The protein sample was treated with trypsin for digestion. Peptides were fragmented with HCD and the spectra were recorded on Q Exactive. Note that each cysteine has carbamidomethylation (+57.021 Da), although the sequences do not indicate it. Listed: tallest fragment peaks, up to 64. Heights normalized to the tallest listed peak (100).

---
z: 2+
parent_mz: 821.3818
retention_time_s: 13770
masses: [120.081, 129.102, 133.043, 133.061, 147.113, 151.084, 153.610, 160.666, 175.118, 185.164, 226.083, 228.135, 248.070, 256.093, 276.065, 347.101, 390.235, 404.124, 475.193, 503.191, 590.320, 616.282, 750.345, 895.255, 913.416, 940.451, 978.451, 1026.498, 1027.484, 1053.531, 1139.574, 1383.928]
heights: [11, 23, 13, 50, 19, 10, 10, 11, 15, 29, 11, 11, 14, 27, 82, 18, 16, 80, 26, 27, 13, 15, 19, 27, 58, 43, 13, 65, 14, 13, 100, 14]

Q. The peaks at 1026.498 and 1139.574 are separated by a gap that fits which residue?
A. Peak-to-peak difference 113.076; matches leucine or isoleucine (L/I), residue mass 113.084.

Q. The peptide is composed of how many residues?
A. Its length is 15 residues.

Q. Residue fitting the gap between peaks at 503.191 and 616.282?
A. Taking the difference yields 113.091, in agreement with leucine or isoleucine (L/I), residue mass 113.084.

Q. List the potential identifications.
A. DCAGVILYCAEAATK
Confidence in the match: 99%
Other candidates: none

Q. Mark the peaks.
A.
* 1139.574 = y10
* 276.065 = b2
* 404.124 = b4
* 1026.498 = y9
* 913.416 = y8
* 503.191 = b5
* 475.193 = a5
* 129.102 = y1-H2O
* 750.345 = y7
* 147.113 = y1
* 347.101 = b3
* 390.235 = y4
* 616.282 = b6
* 248.070 = a2
* 133.043 = immonium C(cam)
* 590.320 = y6
* 228.135 = AGV internal